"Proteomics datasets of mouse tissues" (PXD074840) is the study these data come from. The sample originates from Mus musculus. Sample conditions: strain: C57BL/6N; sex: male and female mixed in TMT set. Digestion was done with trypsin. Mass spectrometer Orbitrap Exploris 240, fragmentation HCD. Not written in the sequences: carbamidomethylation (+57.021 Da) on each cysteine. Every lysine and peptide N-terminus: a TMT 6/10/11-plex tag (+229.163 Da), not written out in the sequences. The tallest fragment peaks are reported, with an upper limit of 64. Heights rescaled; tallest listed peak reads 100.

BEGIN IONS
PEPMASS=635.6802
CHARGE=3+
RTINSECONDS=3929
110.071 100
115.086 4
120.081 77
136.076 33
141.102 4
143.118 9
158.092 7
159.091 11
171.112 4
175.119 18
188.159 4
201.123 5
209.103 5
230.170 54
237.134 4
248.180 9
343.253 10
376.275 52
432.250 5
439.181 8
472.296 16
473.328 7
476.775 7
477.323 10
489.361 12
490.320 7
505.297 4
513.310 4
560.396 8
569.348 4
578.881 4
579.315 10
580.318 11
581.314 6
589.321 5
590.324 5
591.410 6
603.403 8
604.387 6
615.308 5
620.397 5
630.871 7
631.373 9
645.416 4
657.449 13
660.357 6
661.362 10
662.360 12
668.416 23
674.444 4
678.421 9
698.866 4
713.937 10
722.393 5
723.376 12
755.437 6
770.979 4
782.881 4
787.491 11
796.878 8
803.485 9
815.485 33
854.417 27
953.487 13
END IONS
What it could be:
  IEPVFHVMGFSVTGR, 99%
Mods: only the fixed ones
Chemical formula: C85[13C]4H138N21[15N]O22S
Error: +0.3 ppm
Bond coverage: 9 of 14
Protein match: BOS complex subunit NOMO1 (Nomo1, Q6GQT9)
Organism: Mus musculus
Peak assignments: 110.07 is immonium H, 120.08 is immonium F, 158.09 is y1-NH3, 175.12 is y1, 201.12 is int(VT), 230.17 is cleaved tag, 237.13 is int(HV), 343.25 is b1, 472.30 is b2, 476.78 is b6^2, 569.35 is b3, 668.42 is b4, 723.38 is y7, 787.49 is a5, 815.49 is b5, 854.42 is y8, 953.49 is y9